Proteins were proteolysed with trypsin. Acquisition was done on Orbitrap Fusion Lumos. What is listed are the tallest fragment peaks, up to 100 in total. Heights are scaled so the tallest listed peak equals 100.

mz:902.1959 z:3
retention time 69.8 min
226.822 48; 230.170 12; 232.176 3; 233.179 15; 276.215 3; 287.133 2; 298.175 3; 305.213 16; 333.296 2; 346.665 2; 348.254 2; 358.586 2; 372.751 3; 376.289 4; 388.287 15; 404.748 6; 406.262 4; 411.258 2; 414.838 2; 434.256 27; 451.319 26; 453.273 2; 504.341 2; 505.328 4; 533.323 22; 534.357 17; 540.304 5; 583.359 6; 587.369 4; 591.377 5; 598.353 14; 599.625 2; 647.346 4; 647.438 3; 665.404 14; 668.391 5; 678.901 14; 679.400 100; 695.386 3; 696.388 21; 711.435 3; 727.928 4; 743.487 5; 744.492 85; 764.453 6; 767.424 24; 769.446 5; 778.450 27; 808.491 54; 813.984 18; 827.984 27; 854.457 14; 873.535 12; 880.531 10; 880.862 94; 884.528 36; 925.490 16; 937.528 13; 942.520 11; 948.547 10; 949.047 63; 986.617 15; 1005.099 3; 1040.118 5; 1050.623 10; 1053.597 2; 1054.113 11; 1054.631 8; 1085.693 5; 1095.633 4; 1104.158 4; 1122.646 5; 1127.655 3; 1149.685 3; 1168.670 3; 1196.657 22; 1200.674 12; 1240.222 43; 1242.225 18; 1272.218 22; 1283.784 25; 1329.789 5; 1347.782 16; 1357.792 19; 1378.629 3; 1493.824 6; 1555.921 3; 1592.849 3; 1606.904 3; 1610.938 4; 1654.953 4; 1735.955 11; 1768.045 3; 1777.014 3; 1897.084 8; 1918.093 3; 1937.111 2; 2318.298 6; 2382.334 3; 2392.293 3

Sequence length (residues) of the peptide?
Its length is 16 residues.

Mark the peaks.
451.319 y1 +K(+304.21), 598.353 y2 +M(+15.99), 711.435 y3 +I, 808.491 y4 +P, 404.748 y4²⁺, 937.528 y5 +E, 1050.623 y6 +L, 1149.685 y7 +V, 1347.782 y9 +PT, 1005.099 y13²⁺, 434.256 b1 +(+304.21)-E, 533.323 b2 +V, 696.388 b3 +Y, 767.424 b4 +A, 854.457 b5 +S, 925.490 b6 +A, 1357.792 b7 +K(+304.21), 679.400 b7²⁺, 727.928 b8²⁺ +P, 778.450 b9²⁺ +T, 1654.953 b10 +V, 827.984 b10²⁺, 1768.045 b11 +L, 884.528 b11²⁺, 1897.084 b12 +E, 949.047 b12²⁺, 1054.113 b14²⁺ +PI, 534.357 y2-CH4SO, 647.438 y3-CH4SO, 744.492 y4-CH4SO, 372.751 y4-CH4SO²⁺, 873.535 y5-CH4SO, 986.617 y6-CH4SO, 1085.693 y7-CH4SO, 1283.784 y9-CH4SO, 769.446 b9-H2O²⁺, 406.262 a1, 505.328 a2, 668.391 a3, 880.862 p-CH4SO³⁺, 298.175 PTV internal, 411.258 PTVL internal, 453.273 LEPI internal, 540.304 PTVLE internal, 591.377 SAK(+304.21) internal, 305.213 whole tag

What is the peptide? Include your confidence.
{"(+304.21)-EVYASAK(+304.21)PTVLEPIM(+15.99)K(+304.21)": "confident, 98%"}

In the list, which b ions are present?
b1, b2, b3, b4, b5, b6, b7, b8, b9, b10, b11, b12 and b14.

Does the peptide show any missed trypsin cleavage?
Missed cleavages: none.